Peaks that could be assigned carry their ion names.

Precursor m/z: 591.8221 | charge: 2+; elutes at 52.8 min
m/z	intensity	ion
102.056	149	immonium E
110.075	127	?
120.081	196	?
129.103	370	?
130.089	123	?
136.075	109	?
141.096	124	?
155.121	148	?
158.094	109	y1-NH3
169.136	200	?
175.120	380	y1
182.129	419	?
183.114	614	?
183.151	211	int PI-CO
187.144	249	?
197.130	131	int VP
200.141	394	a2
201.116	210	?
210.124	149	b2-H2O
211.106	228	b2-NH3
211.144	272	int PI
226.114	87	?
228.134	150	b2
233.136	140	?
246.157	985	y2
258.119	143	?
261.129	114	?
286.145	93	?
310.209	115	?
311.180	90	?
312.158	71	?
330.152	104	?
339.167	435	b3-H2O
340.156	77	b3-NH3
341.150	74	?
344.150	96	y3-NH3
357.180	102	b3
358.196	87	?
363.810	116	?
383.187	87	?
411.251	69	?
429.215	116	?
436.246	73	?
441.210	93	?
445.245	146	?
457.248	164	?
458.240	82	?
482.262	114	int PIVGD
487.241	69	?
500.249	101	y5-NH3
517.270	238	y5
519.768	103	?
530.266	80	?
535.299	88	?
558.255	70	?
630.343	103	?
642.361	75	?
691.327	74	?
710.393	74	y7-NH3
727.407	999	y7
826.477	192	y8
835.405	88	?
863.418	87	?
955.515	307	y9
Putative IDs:
* QVEVPIVGDAR	very likely
Mods: none
Elemental formula: C51H87N15O17
Theoretical neutral mass: 1181.6404 Da
Explained intensity: 50%
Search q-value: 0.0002
From protein: Acetolactate synthase large subunit (ilvB, P42463)
Neutral mass: 1181.630 Da

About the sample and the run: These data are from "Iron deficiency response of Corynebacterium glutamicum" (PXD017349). The sample was obtained from Corynebacterium glutamicum ATCC 13032. The sample: strain: ATCC 13032; genotype: wild type; material: cells; medium: glucose minimal medium; time: late exponential phase; treatment: regular iron; dose: 36 µM iron. Proteins were subjected to digestion with trypsin. The instrument in this experiment was TripleTOF 6600.